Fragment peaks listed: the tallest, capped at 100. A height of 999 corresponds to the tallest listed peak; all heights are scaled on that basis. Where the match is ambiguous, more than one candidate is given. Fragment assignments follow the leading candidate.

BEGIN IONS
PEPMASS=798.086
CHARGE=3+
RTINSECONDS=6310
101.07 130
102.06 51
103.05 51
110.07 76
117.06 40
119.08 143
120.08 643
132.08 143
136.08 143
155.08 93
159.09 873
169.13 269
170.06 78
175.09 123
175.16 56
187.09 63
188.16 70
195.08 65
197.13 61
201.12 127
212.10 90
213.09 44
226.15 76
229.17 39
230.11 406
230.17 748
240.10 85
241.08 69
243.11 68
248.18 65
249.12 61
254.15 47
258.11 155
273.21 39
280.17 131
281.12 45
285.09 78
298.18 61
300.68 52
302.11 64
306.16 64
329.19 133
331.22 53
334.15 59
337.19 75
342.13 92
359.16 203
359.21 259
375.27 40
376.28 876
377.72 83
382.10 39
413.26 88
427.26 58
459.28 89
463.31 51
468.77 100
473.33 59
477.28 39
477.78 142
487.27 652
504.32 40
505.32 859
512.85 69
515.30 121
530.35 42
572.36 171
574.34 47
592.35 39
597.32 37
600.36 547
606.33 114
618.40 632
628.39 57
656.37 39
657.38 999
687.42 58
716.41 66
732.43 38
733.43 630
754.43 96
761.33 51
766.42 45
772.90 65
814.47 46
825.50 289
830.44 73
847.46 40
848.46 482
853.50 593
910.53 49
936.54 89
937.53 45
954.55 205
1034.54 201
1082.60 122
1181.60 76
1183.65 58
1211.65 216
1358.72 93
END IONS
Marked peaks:
376.28  y1 +K(tmt)
505.32  y2 +E
618.40  y3 +L
733.43  y4 +N(deam)
848.46  y5 +D
1034.54  y6 +W
1181.60  y7 +F
359.21  b1 +(tmt)-E
487.27  b2 +Q
600.36  b3 +I
657.38  b4 +G
754.43  b5 +P
853.50  b6 +V
954.55  b7 +T
1082.60  b8 +Q
1211.65  b9 +E
1358.72  b10 +F
716.41  y4-NH3
830.44  y5-H2O
936.54  b7-H2O
331.22  a1
459.28  a2
572.36  a3
825.50  a6
1183.65  a9
155.08  internal-GP
169.13  internal-PV-CO
197.13  internal-PV
201.12  internal-VT
212.10  internal-TQ-H2O
230.11  internal-TQ
240.10  internal-QE-H2O
254.15  internal-GPV
258.11  internal-QE
280.17  internal-PVT-H2O
298.18  internal-PVT
302.11  internal-WD
359.16  internal-TQE
101.07  immonium Q
102.06  immonium E
120.08  immonium F
159.09  immonium W
230.17  intact tag
Likeliest peptide: (tmt)-EQIGPVTQEFWDN(deam)LEK(tmt) (more likely than not) or (tmt)-EQLGPVTQEFWDN(deam)LEK(tmt) (less likely)
These differ only by I and L, which have the same mass.

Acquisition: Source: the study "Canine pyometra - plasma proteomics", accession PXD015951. The sample originates from Canis lupus familiaris. Experimental condition: material: blood plasma. Digestion was done with trypsin. Instrument | Q Exactive Plus.